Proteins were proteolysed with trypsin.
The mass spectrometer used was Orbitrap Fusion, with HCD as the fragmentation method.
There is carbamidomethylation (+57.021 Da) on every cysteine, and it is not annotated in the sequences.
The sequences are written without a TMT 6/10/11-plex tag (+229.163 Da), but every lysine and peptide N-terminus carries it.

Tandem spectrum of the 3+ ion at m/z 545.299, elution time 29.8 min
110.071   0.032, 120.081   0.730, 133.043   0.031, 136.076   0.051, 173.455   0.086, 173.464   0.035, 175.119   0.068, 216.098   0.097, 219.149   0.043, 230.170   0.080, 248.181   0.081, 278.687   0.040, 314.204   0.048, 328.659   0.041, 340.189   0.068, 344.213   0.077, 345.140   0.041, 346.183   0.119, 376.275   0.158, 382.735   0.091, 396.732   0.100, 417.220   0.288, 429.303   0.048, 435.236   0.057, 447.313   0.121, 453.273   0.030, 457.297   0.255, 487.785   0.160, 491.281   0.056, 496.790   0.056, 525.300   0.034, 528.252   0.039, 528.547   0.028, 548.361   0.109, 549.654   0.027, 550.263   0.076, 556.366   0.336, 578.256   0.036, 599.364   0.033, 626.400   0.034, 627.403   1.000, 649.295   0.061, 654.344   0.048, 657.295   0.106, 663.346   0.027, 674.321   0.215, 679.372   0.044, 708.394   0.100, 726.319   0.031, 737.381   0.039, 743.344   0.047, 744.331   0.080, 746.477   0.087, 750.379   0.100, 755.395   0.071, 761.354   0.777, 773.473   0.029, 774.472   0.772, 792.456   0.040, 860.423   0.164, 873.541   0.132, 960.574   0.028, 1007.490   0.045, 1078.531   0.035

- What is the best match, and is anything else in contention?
  NLVAFVSQEAGNR
Conf.: high

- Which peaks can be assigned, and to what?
  120.081	Imm-F
175.119	y1
216.098	internal-SQ
230.170	whole tag
328.659	y6-H2O++
344.213	b1
345.140	internal-SQE
346.183	y3
417.220	y4
429.303	a2
457.297	b2
528.252	y5-H2O
556.366	b3
627.403	b4
657.295	y6-NH3
674.321	y6
743.344	y7-H2O
744.331	y7-NH3
746.477	a5
761.354	y7
774.472	b5
860.423	y8
873.541	b6
960.574	b7
1007.490	y9
1078.531	y10